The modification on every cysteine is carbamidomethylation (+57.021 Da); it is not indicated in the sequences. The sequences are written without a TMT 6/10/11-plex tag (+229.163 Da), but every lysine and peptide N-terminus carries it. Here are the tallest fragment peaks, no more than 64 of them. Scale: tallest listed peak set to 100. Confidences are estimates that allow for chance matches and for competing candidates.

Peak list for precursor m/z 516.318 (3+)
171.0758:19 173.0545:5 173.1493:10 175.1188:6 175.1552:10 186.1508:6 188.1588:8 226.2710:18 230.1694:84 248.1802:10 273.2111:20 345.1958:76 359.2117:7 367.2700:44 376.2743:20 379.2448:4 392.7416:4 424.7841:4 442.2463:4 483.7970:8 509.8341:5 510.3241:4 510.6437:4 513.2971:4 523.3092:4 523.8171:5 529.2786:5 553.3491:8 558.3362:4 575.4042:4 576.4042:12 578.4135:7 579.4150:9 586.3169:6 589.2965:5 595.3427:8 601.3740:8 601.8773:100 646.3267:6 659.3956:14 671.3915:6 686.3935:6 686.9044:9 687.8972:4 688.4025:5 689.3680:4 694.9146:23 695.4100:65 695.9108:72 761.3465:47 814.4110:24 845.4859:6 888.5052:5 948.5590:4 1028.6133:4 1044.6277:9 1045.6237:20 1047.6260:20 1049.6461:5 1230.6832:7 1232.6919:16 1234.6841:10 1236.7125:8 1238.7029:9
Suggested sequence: DPSGLDKK (high)
Calculated mass: 1545.9335 Da; Intensity explained: 39%; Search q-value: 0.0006; Protein: Anillin (ANLN, Q9NQW6); Residues: 889-896; Protein's organism: Homo sapiens; Order not shown by the fragments: G4-L5
Peak labels: whole tag 230.17, b1 345.20, y2 2+ 367.27, y1 376.27, y3 2+ 424.78, b2 442.25, y5 2+ 509.83, precursor-NH3 3+ 510.64, b3 529.28, y6 2+ 553.35, y7 2+ 601.88, b6 814.41

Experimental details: Organism of origin: Homo sapiens. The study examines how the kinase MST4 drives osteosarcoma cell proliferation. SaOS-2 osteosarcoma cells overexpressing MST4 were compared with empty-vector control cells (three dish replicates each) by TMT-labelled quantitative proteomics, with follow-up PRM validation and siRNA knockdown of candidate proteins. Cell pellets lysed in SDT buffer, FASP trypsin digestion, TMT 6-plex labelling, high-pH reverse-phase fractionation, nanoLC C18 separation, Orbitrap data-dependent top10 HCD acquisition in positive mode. Sample conditions: strain: SaOS-2; material: osteosarcoma cells; tmt mix: MST4 overexpression and empty vector control, three replicates each. Digestion protease: trypsin. MS/MS on Orbitrap Fusion, fragmentation by HCD.